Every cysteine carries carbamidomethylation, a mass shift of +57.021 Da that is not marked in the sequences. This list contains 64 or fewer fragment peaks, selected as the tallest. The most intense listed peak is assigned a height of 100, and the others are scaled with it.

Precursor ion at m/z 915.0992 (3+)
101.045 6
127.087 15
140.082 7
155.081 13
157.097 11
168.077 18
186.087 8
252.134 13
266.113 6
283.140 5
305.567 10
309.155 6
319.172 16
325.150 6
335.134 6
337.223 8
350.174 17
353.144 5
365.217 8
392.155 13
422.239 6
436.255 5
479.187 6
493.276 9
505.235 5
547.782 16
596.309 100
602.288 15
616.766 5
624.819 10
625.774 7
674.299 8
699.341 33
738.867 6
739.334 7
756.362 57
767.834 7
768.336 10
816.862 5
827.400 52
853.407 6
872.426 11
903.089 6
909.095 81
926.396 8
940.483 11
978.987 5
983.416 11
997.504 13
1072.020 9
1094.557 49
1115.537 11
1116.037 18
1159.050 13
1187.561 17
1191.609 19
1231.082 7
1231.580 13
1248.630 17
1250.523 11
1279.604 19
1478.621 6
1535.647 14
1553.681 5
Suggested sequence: QGPSGSSGERGPP[Oxidation]GPMGPPGLAGPPGESGR - 65%; or QGPSGSSGERGPPGPM[Oxidation]GPPGLAGPPGESGR - 30%
The site of the modification is ambiguous.
Observed mass: 2742.276 Da
Fragment matches for the first candidate: 319.17 [y3], 505.24 [y5], 602.29 [y6], 699.34 [y7], 350.17 [y7 2+], 756.36 [y8], 827.40 [y9], 940.48 [y10], 997.50 [y11], 1094.56 [y12], 547.78 [y12 2+], 1191.61 [y13], 596.31 [y13 2+], 1248.63 [y14], 624.82 [y14 2+], 738.87 [y16 2+], 872.43 [y19 2+], 978.99 [y21 2+], 1072.02 [y23 2+], 1115.54 [y24 2+], 1159.05 [y25 2+], 1187.56 [y26 2+], 1231.08 [y27 2+], 1279.60 [y28 2+], 853.41 [y28 3+], 186.09 [b2], 283.14 [b3], 739.33 [y8-NH3], 168.08 [b2-H2O], 266.11 [b3-NH3], 353.14 [b4-NH3], 926.40 [b10-NH3], 983.42 [b11-NH3], 625.77 [b14-NH3 2+], 674.30 [b15-NH3 2+], 1478.62 [b16-NH3], 1535.65 [b17-NH3], 767.83 [b17-H2O 2+], 768.34 [b17-NH3 2+], 816.86 [b18-NH3 2+], 909.10 [precursor-H2O 3+], 127.09 [internal GP-CO], 155.08 [internal GP], 252.13 [internal GPP], 309.16 [internal GPPG], 325.15 [internal GPP[Oxidation]G], 365.22 [internal PPGL], 436.26 [internal PPGLA], 493.28 [internal PPGLAG], 1116.04 [y24 2+ M+1], 1231.58 [y27 2+ M+1]

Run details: The origin of the sample is Mus musculus. Recorded for this sample: treatment: pulsed SILAC heavy lysine diet. Proteins were subjected to digestion with trypsin. Fragmentation was carried out by HCD.